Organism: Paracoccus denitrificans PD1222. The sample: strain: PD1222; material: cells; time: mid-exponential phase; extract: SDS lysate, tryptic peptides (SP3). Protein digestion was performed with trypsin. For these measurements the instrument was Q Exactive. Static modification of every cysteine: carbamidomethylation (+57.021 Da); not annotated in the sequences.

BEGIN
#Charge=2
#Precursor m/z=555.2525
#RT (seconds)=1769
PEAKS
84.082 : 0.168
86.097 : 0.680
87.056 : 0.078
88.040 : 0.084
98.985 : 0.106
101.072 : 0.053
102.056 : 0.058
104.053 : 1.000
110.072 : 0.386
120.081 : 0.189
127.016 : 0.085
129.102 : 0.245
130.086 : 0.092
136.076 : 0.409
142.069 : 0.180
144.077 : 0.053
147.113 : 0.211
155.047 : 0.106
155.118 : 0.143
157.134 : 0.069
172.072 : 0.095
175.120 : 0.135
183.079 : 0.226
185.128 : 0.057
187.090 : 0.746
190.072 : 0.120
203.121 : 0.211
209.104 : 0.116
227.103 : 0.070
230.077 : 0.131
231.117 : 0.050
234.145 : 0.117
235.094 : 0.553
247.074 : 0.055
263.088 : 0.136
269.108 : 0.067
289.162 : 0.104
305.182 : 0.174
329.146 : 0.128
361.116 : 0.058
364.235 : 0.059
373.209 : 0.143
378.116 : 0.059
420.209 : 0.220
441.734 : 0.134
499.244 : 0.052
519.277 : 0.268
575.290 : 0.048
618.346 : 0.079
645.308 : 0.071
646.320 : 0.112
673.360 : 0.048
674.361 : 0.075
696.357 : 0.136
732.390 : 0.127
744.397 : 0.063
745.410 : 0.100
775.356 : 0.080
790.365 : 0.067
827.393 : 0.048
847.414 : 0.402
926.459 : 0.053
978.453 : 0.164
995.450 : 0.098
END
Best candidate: MMDNVVDASK (confident)
Precursor mass error: +1.1 ppm
Explained intensity: 42%
Backbone bonds with an ion: 9 of 9
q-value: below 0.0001
Organism: Paracoccus denitrificans
Neutral mass: 1108.490 Da
Order not shown by the fragments: none
Assignments: 84.082 is K-NH3 immonium | 87.056 is N immonium | 88.040 is D immonium | 104.053 is M immonium | 129.102 is y1-H2O | 130.086 is y1-NH3 | 147.113 is y1 | 234.145 is y2 | 235.094 is a2 | 263.088 is b2 | 305.182 is y3 | 329.146 is internal DNV | 361.116 is internal MDN | 378.116 is b3 | 420.209 is y4 | 519.277 is y5 | 618.346 is y6 | 732.390 is y7 | 847.414 is y8 | 978.453 is y9